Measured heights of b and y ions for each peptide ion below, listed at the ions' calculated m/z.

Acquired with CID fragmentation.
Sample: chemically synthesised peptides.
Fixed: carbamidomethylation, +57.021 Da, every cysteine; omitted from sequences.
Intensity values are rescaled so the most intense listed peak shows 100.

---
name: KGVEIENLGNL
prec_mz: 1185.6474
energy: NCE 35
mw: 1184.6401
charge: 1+
mz: [414.235,416.250,527.319,530.293,656.361,659.336,770.404,772.420,883.488,901.463,940.510,1000.531,1054.553,1057.552]
y: [1,1,6,1,11,1,13,1,44,14,16,1,100,4]
ion: ["b4","y4","b5","y5","b6","y6","b7","y7","b8","y8","b9","y9","b10","y10"]

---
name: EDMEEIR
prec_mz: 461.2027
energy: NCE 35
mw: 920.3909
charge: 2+
mz: [175.119,245.077,273.648,288.203,339.168,376.117,396.681,417.246,505.160,546.288,634.202,677.329,747.287,792.356]
y: [56,6,1,90,28,3,1,100,2,48,4,14,3,1]
ion: ["y1","b2","y4(2+)","y2","y5(2+)","b3","y6(2+)","y3","b4","y4","b5","y5","b6","y6"]

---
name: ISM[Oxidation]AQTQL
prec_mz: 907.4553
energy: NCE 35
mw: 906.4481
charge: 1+
mz: [260.160,348.159,361.208,419.196,489.267,547.254,560.304,648.302,707.339,776.361,794.371]
y: [1,3,2,7,7,40,10,33,14,100,4]
ion: ["y2","b3","y3","b4","y4","b5","y5","b6","y6","b7","y7"]

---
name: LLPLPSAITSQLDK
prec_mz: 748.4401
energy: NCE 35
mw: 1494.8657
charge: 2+
mz: [227.175,262.140,324.228,375.224,437.312,438.245,503.282,530.288,534.365,586.830,590.314,621.397,635.356,691.362,692.434,804.446,805.518,875.483,906.566,962.515,993.598,1059.568,1121.656,1172.652,1234.741,1269.705,1349.767]
y: [1,1,2,1,3,1,1,8,1,1,1,1,100,2,2,2,1,1,1,1,1,28,1,1,1,9,1]
ion: ["b2","y2","b3","y3","b4","y8(2+)","y4","y10(2+)","b5","y11(2+)","y5","b6","y12(2+)","y6","b7","y7","b8","y8","b9","y9","b10","y10","b11","y11","b12","y12","b13"]

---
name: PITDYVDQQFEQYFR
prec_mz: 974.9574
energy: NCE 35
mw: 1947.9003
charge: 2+
mz: [312.192,322.187,427.219,485.251,509.243,573.272,590.282,613.309,630.786,689.350,742.352,761.852,804.377,819.365,869.889,889.420,932.436,1017.479,1060.495,1145.537,1207.563,1260.564,1336.606,1359.633,1464.664,1522.696,1627.728,1637.723,1738.771,1774.796,1851.855]
y: [4,12,14,26,1,3,18,33,2,26,35,3,39,2,14,44,14,24,19,55,15,100,18,48,27,29,15,13,17,10,1]
ion: ["b3","y2","b4","y3","y7(2+)","y8(2+)","b5","y4","y9(2+)","b6","y5","y11(2+)","b7","y12(2+)","y13(2+)","y6","b8","y7","b9","y8","b10","y9","b11","y10","b12","y11","b13","y12","y13","b14","y14"]

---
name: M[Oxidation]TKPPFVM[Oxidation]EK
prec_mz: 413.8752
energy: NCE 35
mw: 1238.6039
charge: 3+
mz: [147.113,189.096,212.099,249.090,261.633,276.155,286.149,335.167,359.683,377.185,423.191,432.220,474.238,482.735,496.268,522.259,547.256,571.291,669.328,718.359,766.380,817.428,863.433,964.463,991.528]
y: [5,1,1,13,1,2,39,2,3,3,4,5,13,4,100,10,24,12,15,1,1,1,1,1,1]
ion: ["y1","b3(2+)","y3(2+)","b2","y4(2+)","y2","b5(2+)","y5(2+)","b6(2+)","b3","y3","y7(2+)","b4","b8(2+)","y8(2+)","y4","b9(2+)","b5","y5","b6","y6","b7","y7","b8","y8"]

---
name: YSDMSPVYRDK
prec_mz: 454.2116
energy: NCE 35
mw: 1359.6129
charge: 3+
mz: [131.574,147.113,251.103,262.140,291.156,366.130,389.216,418.241,432.732,497.170,498.253,550.247,555.766,581.304,584.202,599.282,607.761,680.373,681.255,777.425,780.323,864.457,943.387,995.498]
y: [1,1,19,1,1,5,9,2,15,1,22,1,100,6,1,90,4,1,2,5,1,3,1,1]
ion: ["y2(2+)","y1","b2","y2","y4(2+)","b3","y6(2+)","y3","y7(2+)","b4","y8(2+)","b9(2+)","y9(2+)","y4","b5","y10(2+)","b10(2+)","y5","b6","y6","b7","y7","b8","y8"]

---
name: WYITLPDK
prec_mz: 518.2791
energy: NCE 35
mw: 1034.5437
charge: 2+
mz: [147.113,236.642,262.140,287.166,343.708,350.150,359.193,425.239,463.234,472.277,564.282,573.324,677.366,686.408,774.419,849.472,889.445]
y: [1,1,1,1,1,36,25,1,12,7,3,37,7,100,1,11,1]
ion: ["y1","y4(2+)","y2","y5(2+)","y6(2+)","b2","y3","y7(2+)","b3","y4","b4","y5","b5","y6","b6","y7","b7"]

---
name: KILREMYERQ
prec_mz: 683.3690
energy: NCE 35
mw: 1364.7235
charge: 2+
mz: [242.186,303.178,355.270,386.231,432.220,506.237,511.371,532.284,562.779,595.283,610.334,619.322,640.414,726.324,771.455,855.367,934.518,1011.468,1063.560,1124.552,1219.662,1237.636]
y: [4,2,4,2,4,5,2,3,7,7,44,25,100,3,6,10,6,2,1,7,25,2]
ion: ["b2","y2","b3","b6(2+)","y3","y7(2+)","b4","b8(2+)","y8(2+)","y4","b9(2+)","y9(2+)","b5","y5","b6","y6","b7","y7","b8","y8","b9","y9"]

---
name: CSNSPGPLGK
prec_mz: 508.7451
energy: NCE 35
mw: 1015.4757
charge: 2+
mz: [147.113,204.134,236.150,248.070,317.218,328.192,362.113,385.214,414.271,449.145,471.293,546.198,568.345,603.219,655.377,700.272,769.420,813.356,856.452,870.377]
y: [1,21,1,22,2,1,12,1,13,42,10,3,100,4,34,1,52,18,7,5]
ion: ["y1","y2","y5(2+)","b2","y3","y7(2+)","b3","y8(2+)","y4","b4","y5","b5","y6","b6","y7","b7","y8","b8","y9","b9"]

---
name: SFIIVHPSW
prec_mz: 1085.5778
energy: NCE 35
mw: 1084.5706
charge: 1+
mz: [348.192,389.182,461.276,526.241,560.344,625.309,697.403,738.393,794.456,851.477,881.488,998.546]
y: [7,8,11,12,20,7,100,4,6,3,12,1]
ion: ["b3","y3","b4","y4","b5","y5","b6","y6","b7","y7","b8","y8"]